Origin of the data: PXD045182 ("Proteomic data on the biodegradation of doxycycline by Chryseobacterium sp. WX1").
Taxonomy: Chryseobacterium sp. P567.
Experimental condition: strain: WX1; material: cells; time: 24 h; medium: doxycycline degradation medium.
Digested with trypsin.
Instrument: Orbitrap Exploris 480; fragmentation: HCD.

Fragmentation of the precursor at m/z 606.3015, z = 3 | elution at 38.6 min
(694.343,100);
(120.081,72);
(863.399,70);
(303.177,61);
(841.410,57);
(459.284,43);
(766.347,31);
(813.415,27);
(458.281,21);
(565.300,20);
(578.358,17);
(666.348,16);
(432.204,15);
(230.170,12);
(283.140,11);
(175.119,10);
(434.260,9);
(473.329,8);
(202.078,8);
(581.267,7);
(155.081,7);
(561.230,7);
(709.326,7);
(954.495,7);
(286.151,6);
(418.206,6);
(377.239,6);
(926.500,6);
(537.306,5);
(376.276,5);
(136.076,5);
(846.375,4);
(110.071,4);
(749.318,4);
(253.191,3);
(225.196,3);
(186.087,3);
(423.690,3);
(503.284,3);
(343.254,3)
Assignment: (tmt)-FGMEFLPGQYDQR
Confidence: firm, 99%
Modifications: a TMT 6/10/11-plex tag on the N-terminus; Monoisotopic mass: 1815.8817 Da; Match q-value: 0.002; Cleavage: one end was not made by the enzyme
Assignments: y(1) +R at 175.119; y(2) +Q at 303.177; y(3) +D at 418.206; y(4) +Y at 581.267; y(5) +Q at 709.326; y(6) +G at 766.347; y(7) +P at 863.399; y(7)²⁺ at 432.204; b(1) +(tmt)-F at 377.239; b(2) +G at 434.260; b(3) +M at 565.300; b(4) +E at 694.343; b(5) +F at 841.410; b(6) +L at 954.495; y(2)-NH3 at 286.151; y(6)-NH3 at 749.318; y(7)-NH3 at 846.375; y(7)-NH3²⁺ at 423.690; a(3) at 537.306; a(4) at 666.348; a(5) at 813.415; a(6) at 926.500; internal-PG at 155.081; internal-GQ at 186.087; internal-PGQ at 283.140; internal-PGQYD at 561.230; Imm-F at 120.081; Imm-Y at 136.076; intact tag at 230.170